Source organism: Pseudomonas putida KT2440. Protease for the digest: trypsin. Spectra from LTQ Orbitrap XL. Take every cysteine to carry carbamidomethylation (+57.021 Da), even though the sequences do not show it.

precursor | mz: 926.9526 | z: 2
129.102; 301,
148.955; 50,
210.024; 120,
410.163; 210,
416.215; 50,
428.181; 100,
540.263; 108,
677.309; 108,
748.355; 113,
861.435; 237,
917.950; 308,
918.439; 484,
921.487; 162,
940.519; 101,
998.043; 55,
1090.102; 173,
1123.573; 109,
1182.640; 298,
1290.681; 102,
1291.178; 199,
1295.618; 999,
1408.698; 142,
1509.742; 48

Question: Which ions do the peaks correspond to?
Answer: y4 (540.263) | y5 +H (677.309) | y6 +A (748.355) | y7 +L (861.435) | y9 +YV (1123.573) | y11 +GD (1295.618) | y12 +I (1408.698) | y13 +T (1509.742) | b4-NH3 (428.181) | precursor-H2O(2+) (917.950) | precursor-NH3(2+) (918.439)

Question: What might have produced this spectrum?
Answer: {"QSQTIGDYVLAHAYMR": "firm, 99%"}